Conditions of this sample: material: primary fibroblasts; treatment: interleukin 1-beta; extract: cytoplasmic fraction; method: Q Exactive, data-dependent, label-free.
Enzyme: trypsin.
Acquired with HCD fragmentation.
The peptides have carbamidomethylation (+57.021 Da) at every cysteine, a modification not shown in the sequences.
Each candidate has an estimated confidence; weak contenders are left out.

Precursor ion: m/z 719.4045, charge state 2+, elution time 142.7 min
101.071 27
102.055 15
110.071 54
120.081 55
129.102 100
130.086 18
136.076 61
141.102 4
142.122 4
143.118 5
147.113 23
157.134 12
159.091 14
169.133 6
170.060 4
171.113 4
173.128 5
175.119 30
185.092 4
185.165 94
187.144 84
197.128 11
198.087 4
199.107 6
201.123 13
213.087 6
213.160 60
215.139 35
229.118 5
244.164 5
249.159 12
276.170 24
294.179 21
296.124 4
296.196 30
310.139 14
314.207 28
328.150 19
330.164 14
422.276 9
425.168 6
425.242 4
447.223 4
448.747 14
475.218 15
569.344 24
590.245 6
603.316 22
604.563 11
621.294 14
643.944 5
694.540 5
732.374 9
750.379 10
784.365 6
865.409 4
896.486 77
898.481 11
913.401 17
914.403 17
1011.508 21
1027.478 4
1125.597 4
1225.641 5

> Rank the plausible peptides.
VLTIDPTEFKFK
Conf.: firm

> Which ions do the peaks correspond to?
imm(E) at 102.055, imm(F) at 120.081, y1-H2O at 129.102, y1-NH3 at 130.086, y1 at 147.113, a2 at 185.165, b2 at 213.160, y2-H2O at 276.170, y2 at 294.179, b3-H2O at 296.196, internal-PTE-H2O at 310.139, b3 at 314.207, internal-PTE at 328.150, internal-TID at 330.164, y3 at 422.276, y7 2+ at 448.747, internal-PTEF at 475.218, y4 at 569.344, internal-PTEFK at 603.316, internal-PTEFKF at 750.379, y7 at 896.486, y8 at 1011.508, y10 at 1225.641

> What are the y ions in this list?
y1, y2, y3, y4, y7, y8 and y10.

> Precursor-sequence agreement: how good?
The theoretical value, m/z 719.4030, yields a relative error of +2.0 ppm.

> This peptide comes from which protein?
Coatomer subunit alpha (COPA, P53621), residues 589 to 600.